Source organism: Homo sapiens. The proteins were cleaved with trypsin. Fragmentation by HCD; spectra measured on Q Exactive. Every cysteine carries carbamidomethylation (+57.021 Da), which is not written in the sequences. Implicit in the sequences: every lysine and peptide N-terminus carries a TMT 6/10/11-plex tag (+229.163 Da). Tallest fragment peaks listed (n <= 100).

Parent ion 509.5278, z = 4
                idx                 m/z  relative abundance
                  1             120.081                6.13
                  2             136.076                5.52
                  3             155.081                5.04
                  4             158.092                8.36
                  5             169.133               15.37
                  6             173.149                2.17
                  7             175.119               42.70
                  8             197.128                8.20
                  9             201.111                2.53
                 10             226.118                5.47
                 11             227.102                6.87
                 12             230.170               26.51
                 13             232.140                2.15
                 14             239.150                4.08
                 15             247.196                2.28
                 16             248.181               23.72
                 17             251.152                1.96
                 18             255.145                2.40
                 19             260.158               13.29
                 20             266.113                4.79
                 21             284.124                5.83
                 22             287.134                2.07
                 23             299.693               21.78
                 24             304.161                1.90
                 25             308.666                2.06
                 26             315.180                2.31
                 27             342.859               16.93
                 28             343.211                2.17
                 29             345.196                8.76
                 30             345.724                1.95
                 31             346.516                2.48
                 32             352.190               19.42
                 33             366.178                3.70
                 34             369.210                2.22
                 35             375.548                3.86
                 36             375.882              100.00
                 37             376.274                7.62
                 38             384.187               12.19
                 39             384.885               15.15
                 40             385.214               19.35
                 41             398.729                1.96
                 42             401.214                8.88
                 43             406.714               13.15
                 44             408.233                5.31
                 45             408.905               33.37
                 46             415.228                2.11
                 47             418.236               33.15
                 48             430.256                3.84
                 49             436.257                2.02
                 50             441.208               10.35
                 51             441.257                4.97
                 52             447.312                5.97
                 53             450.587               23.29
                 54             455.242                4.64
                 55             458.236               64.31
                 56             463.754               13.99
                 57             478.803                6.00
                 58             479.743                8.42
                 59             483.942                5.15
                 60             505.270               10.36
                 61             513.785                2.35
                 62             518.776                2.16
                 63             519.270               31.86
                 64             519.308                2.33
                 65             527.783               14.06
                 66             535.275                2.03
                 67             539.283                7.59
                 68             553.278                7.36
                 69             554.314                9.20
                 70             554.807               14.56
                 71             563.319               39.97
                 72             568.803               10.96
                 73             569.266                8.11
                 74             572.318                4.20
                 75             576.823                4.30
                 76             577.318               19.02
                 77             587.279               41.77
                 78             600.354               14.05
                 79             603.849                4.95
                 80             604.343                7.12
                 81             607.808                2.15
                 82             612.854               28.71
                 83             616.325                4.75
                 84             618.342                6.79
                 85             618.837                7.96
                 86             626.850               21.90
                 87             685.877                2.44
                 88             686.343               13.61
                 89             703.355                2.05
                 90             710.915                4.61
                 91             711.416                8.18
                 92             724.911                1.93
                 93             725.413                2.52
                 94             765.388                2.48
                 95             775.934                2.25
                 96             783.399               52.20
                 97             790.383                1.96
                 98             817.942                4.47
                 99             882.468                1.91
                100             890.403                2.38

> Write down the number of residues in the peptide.
It contains 16 residues.

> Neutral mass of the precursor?
In daltons, 2034.082, from (m/z − 1.00728) × 4.

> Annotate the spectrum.
458.236 is y(4), 783.399 is y(7), 175.119 is y(1), 587.279 is y(5), 418.236 is b(9)+++, 519.270 is b(7)-NH3++, 230.170 is cleaved tag, 450.587 is b(10)+++, 626.850 is b(9)++, 352.190 is b(7)+++, 385.214 is b(8)+++, 577.318 is b(8)++, 169.133 is internal VP-CO, 527.783 is b(7)++, 463.754 is b(6)++, 686.343 is y(6), 406.714 is b(5)-NH3++, 384.187 is y(3)-NH3, 568.803 is b(8)-NH3++, 505.270 is prec-NH3++++, 441.208 is y(4)-NH3, 401.214 is y(3), 345.196 is b(1), 158.092 is y(1)-NH3, 197.128 is internal VP, 569.266 is y(5)-H2O, 227.102 is internal PE, 618.342 is b(9)-NH3++, 284.124 is internal EGP, 226.118 is internal PQ, 155.081 is internal GP, 266.113 is internal EGP-H2O, 616.325 is b(3), 455.242 is b(6)-NH3++, 817.942 is b(13)++, 201.111 is y(3)++, 725.413 is b(11)++ isotope, 765.388 is y(7)-H2O, 518.776 is b(7)-H2O++, 415.228 is b(5)++, 287.134 is y(2)-NH3, 308.666 is b(3)++, 251.152 is b(2)++, 724.911 is b(11)++, 882.468 is y(8), 304.161 is y(2)

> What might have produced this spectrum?
DRDGRPQVVPVEGPER - high, 99%

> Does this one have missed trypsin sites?
Cleavage was missed after R2, for a total of 1.